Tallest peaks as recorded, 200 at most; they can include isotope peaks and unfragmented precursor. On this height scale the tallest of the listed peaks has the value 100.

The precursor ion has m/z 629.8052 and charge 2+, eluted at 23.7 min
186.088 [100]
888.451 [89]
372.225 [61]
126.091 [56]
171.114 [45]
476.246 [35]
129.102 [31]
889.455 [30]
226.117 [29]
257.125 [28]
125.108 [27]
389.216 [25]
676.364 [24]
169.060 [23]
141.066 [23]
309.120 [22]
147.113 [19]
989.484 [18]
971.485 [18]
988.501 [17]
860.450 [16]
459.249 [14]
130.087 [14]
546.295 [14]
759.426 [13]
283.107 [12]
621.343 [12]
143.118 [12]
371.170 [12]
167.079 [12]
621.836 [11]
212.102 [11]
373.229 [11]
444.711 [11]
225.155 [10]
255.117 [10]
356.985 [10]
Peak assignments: 147.113 [y1 +K]; 389.216 [y4 +GGQ]; 476.246 [y5 +S]; 676.364 [y7 +SL]; 888.451 [y9 +PD]; 186.088 [b2 +AN]; 257.125 [b3 +A]; 371.170 [b4 +N]; 129.102 [y1-H2O]; 130.087 [y1-NH3]; 169.060 [b2-NH3]; 212.102 [int. NP]; 889.455 [y9+i]
Likeliest peptide: ANANPDSLSGGQK
Est. probability: 99%
Alternatives: n/a
PTMs: none; Molecular formula: C50H83N17O21; Calculated mass: 1257.5949 Da; Precursor error: +0.7 ppm; Explained intensity: 48%; Bond coverage: 7 of 12; Protein: Amino acid ABC transporter, ATP-binding protein (SP_1242, A0A0H2UQ97); Location: 134-146; Protein's organism: Streptococcus pneumoniae; Measured neutral mass: 1257.596 Da; Order taken from the database: A1-N2, P5-D6, S7-L8, G10-Q12

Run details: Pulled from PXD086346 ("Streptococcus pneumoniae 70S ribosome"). The sample was sourced from Streptococcus pneumoniae TIGR4. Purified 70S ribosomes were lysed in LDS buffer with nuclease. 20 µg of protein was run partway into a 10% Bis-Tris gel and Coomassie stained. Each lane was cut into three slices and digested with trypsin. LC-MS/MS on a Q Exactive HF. Sample conditions: strain: TIGR4; material: purified 70S ribosome; extract: in-gel trypsin digest, three gel slices. enzyme=trypsin. Source instrument: Q Exactive HF.